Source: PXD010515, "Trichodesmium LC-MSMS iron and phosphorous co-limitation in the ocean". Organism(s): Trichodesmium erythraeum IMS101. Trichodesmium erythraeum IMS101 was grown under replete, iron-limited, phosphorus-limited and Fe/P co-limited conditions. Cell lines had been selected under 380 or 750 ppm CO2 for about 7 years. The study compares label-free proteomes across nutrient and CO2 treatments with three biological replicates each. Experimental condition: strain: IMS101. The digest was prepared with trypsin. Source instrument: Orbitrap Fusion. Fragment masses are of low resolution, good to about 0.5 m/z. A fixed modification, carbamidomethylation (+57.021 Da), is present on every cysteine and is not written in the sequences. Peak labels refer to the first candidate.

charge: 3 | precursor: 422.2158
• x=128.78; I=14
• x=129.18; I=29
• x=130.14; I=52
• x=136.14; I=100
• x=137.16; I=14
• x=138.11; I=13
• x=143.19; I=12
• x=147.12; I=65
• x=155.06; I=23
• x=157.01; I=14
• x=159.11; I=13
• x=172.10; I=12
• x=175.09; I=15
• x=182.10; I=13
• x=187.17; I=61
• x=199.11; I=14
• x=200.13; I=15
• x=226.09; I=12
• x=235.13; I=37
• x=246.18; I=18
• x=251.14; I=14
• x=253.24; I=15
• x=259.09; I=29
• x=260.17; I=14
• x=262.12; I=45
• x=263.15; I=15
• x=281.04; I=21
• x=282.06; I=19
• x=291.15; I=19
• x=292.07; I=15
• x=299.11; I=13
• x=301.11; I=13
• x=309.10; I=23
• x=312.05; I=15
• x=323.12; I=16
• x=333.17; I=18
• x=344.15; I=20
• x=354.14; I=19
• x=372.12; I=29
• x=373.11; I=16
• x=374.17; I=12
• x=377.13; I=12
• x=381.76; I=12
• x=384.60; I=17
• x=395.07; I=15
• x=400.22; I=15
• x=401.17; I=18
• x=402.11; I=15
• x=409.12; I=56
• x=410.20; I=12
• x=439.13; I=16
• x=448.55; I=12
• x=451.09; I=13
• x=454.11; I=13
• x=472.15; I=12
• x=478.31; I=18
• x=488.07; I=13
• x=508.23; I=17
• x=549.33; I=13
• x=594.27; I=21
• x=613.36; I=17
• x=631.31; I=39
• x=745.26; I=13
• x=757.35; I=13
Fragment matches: 147.12: y(1) | 262.12: y(2) | 409.12: y(3) | 508.23: y(4) | 172.10: b(2) | 309.10: b(3) | 594.27: b(6) | 757.35: b(7) | 155.06: b(2)-NH3 or b(3)^2+ | 136.14: immonium Y | 410.20: y(3) iso1
Proposed peptide: GNHLTAYVFDK, 0.99
Formula: C58H85N15O17
Monoisotopic mass: 1263.6248 Da
Error: +0.6 ppm
Backbone bonds with an ion: 7 of 10
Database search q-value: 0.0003
Source protein: Aluminium resistance (Tery_1438, Q115U1)
Neutral mass: 1263.626 Da